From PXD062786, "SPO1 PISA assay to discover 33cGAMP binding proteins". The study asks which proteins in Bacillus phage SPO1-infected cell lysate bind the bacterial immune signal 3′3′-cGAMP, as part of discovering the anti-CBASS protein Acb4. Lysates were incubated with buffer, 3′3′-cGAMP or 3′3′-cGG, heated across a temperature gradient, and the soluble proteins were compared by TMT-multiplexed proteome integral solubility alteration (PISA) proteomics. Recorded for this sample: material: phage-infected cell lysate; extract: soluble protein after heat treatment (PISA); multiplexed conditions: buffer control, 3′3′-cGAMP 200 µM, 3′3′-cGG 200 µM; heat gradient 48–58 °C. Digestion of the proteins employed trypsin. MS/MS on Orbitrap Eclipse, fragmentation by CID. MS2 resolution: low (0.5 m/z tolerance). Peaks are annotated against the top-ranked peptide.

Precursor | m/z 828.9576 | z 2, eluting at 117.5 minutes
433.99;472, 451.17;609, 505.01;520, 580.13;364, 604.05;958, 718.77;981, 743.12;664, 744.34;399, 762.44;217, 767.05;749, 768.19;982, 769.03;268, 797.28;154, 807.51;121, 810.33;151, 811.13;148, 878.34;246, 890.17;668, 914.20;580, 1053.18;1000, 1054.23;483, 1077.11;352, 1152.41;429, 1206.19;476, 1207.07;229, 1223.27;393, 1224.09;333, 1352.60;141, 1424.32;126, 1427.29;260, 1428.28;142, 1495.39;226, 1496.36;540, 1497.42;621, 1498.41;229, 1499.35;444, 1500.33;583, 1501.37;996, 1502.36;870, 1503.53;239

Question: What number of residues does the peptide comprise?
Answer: The peptide is 8 residues long.

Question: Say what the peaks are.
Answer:
- 451.17: y1 +K[+304.2071]
- 580.13: y2 +E
- 743.12: y3 +Y
- 890.17: y4 +F
- 1053.18: y5 +Y
- 1152.41: y6 +V
- 1223.27: y7 +A
- 433.99: b1 +[+304.2071]-E
- 505.01: b2 +A
- 604.05: b3 +V
- 767.05: b4 +Y
- 914.20: b5 +F
- 1077.11: b6 +Y
- 1206.19: b7 +E
- 1054.23: y5 isotope
- 1207.07: b7 isotope
- 1224.09: y7 isotope

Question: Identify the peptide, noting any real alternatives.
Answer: [+304.2071]-EAVYFYEK[+304.2071] (prob. 99%)

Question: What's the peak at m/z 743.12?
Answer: m/z 743.12, ion y3, the last 3 residues (YEK), charge 1+.

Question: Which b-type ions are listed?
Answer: b1, b2, b3, b4, b5, b6 and b7.

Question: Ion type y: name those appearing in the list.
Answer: y1, y2, y3, y4, y5, y6 and y7.